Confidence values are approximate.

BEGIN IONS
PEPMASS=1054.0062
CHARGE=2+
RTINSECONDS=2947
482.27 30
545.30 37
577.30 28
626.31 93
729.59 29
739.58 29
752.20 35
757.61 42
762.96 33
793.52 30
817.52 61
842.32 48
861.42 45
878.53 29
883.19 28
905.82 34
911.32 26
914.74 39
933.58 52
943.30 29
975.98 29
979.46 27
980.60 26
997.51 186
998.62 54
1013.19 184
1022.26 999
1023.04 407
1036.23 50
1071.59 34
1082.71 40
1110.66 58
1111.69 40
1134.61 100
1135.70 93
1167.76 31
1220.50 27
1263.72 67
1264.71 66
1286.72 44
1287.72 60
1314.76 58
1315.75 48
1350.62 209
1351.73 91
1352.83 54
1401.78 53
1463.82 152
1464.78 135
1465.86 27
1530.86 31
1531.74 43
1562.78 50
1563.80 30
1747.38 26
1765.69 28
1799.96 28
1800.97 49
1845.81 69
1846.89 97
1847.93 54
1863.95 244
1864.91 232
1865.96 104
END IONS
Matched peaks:
m/z 577.30: y5
m/z 793.52: y7
m/z 997.51: y9
m/z 1134.61: y10
m/z 1263.72: y11
m/z 1350.62: y12
m/z 1463.82: y13
m/z 1562.78: y14
m/z 817.52: y15(2+)
m/z 545.30: b6
m/z 757.61: b8
m/z 1110.66: b11
m/z 1167.76: b12
m/z 1314.76: b13
m/z 1401.78: b14
m/z 1530.86: b15
m/z 1863.95: b18
m/z 979.46: y9-H2O
m/z 626.31: b7-H2O
m/z 739.58: b8-H2O
m/z 1846.89: b18-NH3
m/z 729.59: a8
m/z 1082.71: a11
m/z 1286.72: a13
m/z 998.62: y9+i
m/z 1111.69: b11+i
m/z 1264.71: y11+i
m/z 1315.75: b13+i
m/z 1351.73: y12+i
m/z 1464.78: y13+i
m/z 1563.80: y14+i
m/z 1847.93: b18-NH3+i
m/z 1864.91: b18+i
Putative peptide: ASEVSAVLSEHGFSEM[Oxidation]SVPK
Probability: 99%
Other contenders: none close
Error: +1.9 ppm
Share of listed intensity explained: 48%
Cleavages seen: 12 of 19
Observed mass: 2105.998 Da

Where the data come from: Experimental condition: run type: fraction series; organism: Methanosaeta and Candidatus Velamenicoccus archaeovorus (enrichment culture); material: cells; medium: methanogenic medium with limonene as carbon source; fraction: gel slice 02. Proteins were subjected to digestion with trypsin. For these measurements the instrument was LTQ Orbitrap Velos and fragmentation was done by CID. Low-resolution MS/MS; allow 0.5 m/z on fragment masses.